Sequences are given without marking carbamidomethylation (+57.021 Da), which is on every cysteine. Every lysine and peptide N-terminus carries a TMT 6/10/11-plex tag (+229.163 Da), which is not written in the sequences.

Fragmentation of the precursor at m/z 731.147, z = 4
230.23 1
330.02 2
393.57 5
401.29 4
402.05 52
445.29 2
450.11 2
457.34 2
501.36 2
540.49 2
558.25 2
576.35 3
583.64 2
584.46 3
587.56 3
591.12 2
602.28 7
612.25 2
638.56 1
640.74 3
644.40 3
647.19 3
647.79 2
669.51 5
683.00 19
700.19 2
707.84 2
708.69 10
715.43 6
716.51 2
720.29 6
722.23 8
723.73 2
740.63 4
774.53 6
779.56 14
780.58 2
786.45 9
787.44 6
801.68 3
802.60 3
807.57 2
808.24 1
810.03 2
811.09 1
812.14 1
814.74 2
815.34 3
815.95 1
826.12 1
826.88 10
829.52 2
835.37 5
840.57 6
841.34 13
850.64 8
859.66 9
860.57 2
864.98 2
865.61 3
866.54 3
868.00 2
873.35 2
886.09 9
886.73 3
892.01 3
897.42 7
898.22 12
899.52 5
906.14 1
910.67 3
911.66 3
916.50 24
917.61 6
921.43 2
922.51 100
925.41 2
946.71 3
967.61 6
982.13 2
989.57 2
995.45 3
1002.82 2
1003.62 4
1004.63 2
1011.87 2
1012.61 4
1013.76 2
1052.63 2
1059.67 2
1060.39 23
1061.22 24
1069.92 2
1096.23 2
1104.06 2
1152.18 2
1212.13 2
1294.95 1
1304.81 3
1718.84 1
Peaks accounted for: y4 at 445.29 | y8++ at 576.35 | y11++ at 683.00 | y12++ at 740.63 | y18++ at 1104.06 | b4 at 602.28 | b5 at 715.43 | b6 at 786.45 | b11++ at 722.23 | b12++ at 779.56 | b14++ at 850.64 | b15++ at 886.09 | b16++ at 967.61 | b18++ at 1060.39 | b19+++ at 826.88 | b20+++ at 859.66 | b22+++ at 916.50 | y5++ or b2 at 402.05 | b5 isotope at 716.51
Peptide matches:
  GDVTIAINCLRDAAAYADKVNGR (prob. 99%)
Theoretical neutral mass: 2920.5595 Da
Explained intensity: 38%
Cleavages seen: 12 of 22
Protein: Magnesium-activated aldehyde dehydrogenase, cytosolic (ALD6, P54115)
Organism: Saccharomyces cerevisiae
Order taken from the database: G1-T4, I7-R11, A17-D18, N21-G22

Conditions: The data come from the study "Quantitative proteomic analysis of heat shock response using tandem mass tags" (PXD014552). Sample organism: Saccharomyces cerevisiae. Experimental condition: run type: fraction series; method: TMT 2-plex, multinotch SPS-MS3, Orbitrap Fusion; fraction: super-fraction 2. Fragment tolerance: 0.5 m/z.